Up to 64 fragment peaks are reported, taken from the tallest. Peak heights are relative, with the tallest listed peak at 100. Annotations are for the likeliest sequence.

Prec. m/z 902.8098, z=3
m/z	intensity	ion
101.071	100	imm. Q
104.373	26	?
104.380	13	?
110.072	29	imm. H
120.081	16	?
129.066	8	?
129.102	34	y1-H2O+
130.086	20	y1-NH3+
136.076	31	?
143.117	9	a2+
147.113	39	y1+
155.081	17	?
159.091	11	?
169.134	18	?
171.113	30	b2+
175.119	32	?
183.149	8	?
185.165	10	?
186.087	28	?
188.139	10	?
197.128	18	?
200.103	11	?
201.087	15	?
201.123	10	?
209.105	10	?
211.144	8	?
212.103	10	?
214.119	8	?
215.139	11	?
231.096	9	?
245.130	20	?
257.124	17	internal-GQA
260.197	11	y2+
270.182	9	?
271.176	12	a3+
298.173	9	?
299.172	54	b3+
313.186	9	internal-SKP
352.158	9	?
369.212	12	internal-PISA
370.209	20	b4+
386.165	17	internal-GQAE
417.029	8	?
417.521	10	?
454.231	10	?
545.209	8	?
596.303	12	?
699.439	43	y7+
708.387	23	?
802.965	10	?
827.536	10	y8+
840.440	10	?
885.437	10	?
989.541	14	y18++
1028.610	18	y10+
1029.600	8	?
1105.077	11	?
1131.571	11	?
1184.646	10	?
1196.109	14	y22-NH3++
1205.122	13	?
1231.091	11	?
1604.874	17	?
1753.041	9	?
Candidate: LGQAETENLM[Oxidation]PHDLINSKPISAAIK
Probability: 0.90
Could also be: n/a
Precursor error: +0.6 ppm
Bonds covered: 9 of 24
Protein: DNA-directed RNA polymerase subunit beta (rpoB, Q7WRD9)
Protein's organism: Bordetella bronchiseptica
Observed mass: 2705.408 Da
Residues whose order the peaks leave open: L1-G2, E5-E7, N8-I15, N16-S17, P19-A23

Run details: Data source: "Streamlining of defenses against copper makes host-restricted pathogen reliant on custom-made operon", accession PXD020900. The biological source of the sample is Bordetella bronchiseptica. Proteins were cut into peptides with trypsin. Acquired on Q Exactive.